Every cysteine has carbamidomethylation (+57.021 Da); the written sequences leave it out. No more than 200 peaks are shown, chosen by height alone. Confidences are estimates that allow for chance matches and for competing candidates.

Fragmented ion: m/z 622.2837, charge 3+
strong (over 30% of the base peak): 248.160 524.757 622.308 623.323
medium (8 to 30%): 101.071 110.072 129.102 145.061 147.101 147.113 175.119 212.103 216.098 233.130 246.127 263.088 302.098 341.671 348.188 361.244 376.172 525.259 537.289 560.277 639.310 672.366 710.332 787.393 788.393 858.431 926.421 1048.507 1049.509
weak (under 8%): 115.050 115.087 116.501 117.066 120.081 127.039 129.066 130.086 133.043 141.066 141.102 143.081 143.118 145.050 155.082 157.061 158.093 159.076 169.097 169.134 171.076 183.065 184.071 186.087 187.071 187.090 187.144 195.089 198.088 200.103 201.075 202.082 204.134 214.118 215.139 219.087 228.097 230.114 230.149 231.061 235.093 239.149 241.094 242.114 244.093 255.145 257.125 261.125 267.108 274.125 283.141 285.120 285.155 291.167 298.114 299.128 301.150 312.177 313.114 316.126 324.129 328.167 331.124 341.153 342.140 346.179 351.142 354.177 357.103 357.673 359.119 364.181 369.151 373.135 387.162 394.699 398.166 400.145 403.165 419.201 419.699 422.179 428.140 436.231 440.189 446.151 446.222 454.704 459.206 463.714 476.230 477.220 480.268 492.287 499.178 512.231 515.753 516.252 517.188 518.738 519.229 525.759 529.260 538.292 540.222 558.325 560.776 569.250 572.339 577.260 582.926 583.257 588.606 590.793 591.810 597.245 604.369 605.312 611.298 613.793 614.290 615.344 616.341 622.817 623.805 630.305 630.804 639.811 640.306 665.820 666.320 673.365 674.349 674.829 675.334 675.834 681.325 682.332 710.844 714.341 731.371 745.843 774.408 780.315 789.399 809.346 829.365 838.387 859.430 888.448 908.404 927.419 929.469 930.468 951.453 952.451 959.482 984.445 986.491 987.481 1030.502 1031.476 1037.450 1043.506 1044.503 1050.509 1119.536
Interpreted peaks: {"175.119": "y1 +R", "312.177": "y2 +H", "480.268": "y4 +PA", "537.289": "y5 +G", "674.349": "y6 +H", "731.371": "y7 +G", "394.699": "y8 2+ +G", "951.453": "y9 +Y", "476.230": "y9 2+", "1048.507": "y10 +P", "524.757": "y10 2+", "1119.536": "y11 +A", "560.277": "y11 2+", "639.310": "y13 2+ +GT", "674.829": "y14 2+ +A", "145.061": "b2 +SG", "216.098": "b3 +A", "331.124": "b4 +D", "446.151": "b5 +D", "517.188": "b6 +A", "158.093": "y1-NH3", "714.341": "y7-NH3", "357.673": "y7-NH3 2+", "1031.476": "y10-NH3", "630.305": "y13-H2O 2+", "665.820": "y14-H2O 2+", "198.088": "b3-H2O", "313.114": "b4-H2O", "428.140": "b5-H2O", "499.178": "b6-H2O", "117.066": "a2", "200.103": "internal AAG", "212.103": "internal AGT-H2O", "230.114": "internal AGT", "244.093": "internal GAD", "301.150": "internal AAGT", "302.098": "internal ADD", "359.119": "internal GADD", "373.135": "internal ADDA", "569.250": "internal PYGGHG", "110.072": "Imm-H", "525.259": "y10 2+ isotope", "525.759": "y10 2+ 2nd isotope", "538.292": "y5 isotope", "560.776": "y11 2+ isotope", "630.804": "y13-H2O 2+ isotope", "639.811": "y13 2+ isotope", "666.320": "y14-H2O 2+ isotope", "675.334": "y14 2+ isotope", "675.834": "y14 2+ 2nd isotope", "952.451": "y9 isotope", "1049.509": "y10 isotope", "1050.509": "y10 2nd isotope"}
Peptide: SGADDAAGTAPYGGHGPAHR
Est. probability: 99%
Chemical formula: C77H113N27O28
Calculated monoisotopic mass: 1863.8248 Da
Precursor mass error: +2.4 ppm
Explained intensity: 32%
Order not fixed by the main ion series: S1-G2, G8-T9, P17-A18

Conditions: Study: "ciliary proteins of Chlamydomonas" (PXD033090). The sample was obtained from Chlamydomonas reinhardtii. Sample conditions: strain: 21gr (CC-1690, mt+); genotype: wild type; material: cilia. Proteolytic enzyme: trypsin. Instrument = Q Exactive HF; fragmentation = HCD.